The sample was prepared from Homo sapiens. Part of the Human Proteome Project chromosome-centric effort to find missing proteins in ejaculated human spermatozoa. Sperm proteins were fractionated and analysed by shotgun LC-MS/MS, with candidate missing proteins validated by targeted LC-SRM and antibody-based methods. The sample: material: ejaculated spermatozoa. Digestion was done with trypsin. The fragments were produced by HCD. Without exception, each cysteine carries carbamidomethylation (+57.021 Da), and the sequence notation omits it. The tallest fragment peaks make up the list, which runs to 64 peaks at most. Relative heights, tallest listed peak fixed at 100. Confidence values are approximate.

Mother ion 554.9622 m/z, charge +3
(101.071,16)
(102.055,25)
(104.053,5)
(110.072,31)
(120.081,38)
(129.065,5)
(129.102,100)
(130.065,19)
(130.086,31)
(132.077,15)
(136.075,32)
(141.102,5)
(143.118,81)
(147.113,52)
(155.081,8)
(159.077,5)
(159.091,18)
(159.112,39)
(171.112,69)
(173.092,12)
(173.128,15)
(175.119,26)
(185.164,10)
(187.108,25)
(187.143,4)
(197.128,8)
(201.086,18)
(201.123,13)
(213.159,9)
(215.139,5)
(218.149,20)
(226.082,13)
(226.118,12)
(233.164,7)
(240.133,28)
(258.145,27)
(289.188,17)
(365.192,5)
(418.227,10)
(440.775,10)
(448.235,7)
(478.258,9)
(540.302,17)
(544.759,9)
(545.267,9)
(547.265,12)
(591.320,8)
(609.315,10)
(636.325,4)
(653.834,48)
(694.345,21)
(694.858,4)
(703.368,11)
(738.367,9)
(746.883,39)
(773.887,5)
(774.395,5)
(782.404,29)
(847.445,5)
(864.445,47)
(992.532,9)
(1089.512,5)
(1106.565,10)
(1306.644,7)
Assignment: VASVAENKGLFEEAAK
Match probability: 99%
PTMs: none
Formula: C73H119N19O25
Precursor error: +1.4 ppm
Intensity explained: 71%
Bonds covered: 12 of 15
Protein's organism: Homo sapiens
Order not fixed by the main ion series: A5-N7, G9-L10
Peak annotations: imm E (102.055); imm F (120.081); y1-H2O (129.102); y1-NH3 (130.086); a2 (143.118); y1 (147.113); AS internal (159.077); SV-CO internal (159.112); b2 (171.112); AE-CO internal (173.092); SV internal (187.108); AE internal (201.086); y2-NH3 (201.123); y2 (218.149); b3-H2O (240.133); b3 (258.145); y3 (289.188); y4 (418.227); y5 (547.265); y11-H2O(2+) (609.315); y12(2+) (653.834); y6 (694.345); y13-NH3(2+) (694.858); y13(2+) (703.368); y14-NH3(2+) (738.367); y14(2+) (746.883); y15-NH3(2+) (773.887); y15-NH3(2+)+i (774.395); y15(2+) (782.404); y8 (864.445); y9 (992.532); y12 (1306.644)